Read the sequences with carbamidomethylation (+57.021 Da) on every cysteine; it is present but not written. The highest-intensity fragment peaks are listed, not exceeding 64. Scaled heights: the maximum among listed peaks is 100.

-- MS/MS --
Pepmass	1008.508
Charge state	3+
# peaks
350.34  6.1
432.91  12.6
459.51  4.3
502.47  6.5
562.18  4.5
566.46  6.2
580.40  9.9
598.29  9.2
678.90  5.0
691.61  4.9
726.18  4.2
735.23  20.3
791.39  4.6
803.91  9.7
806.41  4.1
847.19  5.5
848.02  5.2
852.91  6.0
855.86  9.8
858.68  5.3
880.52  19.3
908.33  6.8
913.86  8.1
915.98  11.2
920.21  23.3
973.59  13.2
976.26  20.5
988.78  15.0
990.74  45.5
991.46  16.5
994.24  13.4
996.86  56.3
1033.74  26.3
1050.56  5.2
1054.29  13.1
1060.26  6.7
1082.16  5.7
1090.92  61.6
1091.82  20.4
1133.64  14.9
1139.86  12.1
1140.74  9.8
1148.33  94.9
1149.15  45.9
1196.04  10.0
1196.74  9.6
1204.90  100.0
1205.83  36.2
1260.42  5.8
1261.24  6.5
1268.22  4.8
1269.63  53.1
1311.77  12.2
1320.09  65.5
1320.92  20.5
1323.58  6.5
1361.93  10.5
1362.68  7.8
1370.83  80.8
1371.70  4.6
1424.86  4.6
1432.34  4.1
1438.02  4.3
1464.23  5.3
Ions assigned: 502.47 y8++; 566.46 y9++; 598.29 b5-H2O; 691.61 y11++; 735.23 y12++; 791.39 y13++; 855.86 y14++; 880.52 y22+++; 913.86 y23+++; 920.21 y15++; 1033.74 y17++; 1054.29 b18++ or b9-H2O; 1090.92 y18++; 1148.33 y19++; 1204.90 y20++; 1269.63 y21++; 1320.09 y22++
Best candidate: [+42.0106]-ELTTEIDNNIEQISSYKSEITELRR - 55%

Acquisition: This one is from Arabidopsis thaliana. Proteins were digested with trypsin. Spectra from LTQ Orbitrap Velos. Fragment masses are of low resolution, good to about 0.5 m/z.